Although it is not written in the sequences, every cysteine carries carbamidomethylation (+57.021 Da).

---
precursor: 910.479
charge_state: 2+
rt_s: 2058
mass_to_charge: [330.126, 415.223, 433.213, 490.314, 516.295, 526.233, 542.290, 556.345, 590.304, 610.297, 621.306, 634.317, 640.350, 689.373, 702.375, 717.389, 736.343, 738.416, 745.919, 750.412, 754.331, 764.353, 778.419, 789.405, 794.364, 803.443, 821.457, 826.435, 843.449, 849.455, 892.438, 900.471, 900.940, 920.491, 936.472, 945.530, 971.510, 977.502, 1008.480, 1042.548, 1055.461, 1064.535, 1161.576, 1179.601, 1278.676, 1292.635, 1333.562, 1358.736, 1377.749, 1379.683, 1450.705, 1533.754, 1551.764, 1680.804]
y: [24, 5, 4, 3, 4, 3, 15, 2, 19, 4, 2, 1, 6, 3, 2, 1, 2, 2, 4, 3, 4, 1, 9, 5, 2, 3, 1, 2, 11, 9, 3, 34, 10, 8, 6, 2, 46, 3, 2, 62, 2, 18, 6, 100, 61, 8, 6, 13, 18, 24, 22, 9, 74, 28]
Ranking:
1) DVDLVVHAAGPFQQAPR [99%]
PTMs: none; Matched intensity: 60%; Neutral mass: 1818.943 Da
Explained peaks: [(330.126, "b3"), (542.290, "b5"), (590.304, "y11++"), (689.373, "y13++"), (745.919, "y14++"), (778.419, "b7"), (803.443, "y15++"), (821.457, "a8"), (826.435, "y7-NH3"), (843.449, "y7"), (849.455, "b8"), (900.471, "y8"), (920.491, "b9"), (971.510, "y9"), (977.502, "b10"), (1042.548, "y10"), (1179.601, "y11"), (1278.676, "y12"), (1377.749, "y13")]
Probable second peptide in the scan: HETASIDQFSWGVANR, 2+, precursor 909.43. Ions: y5 516.295, y6 702.375, y7 789.405, y8 936.472, y9 1064.535, y12 1379.683, y13 1450.705, y14 1551.764, y15 1680.804

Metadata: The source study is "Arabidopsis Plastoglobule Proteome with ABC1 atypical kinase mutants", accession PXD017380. Taxonomy: Arabidopsis thaliana. Conditions of this sample: strain: Col-0; time: 2.5 weeks growth; medium: soil, 16 hour photoperiod. Protease: trypsin. For these measurements the instrument was Q Exactive.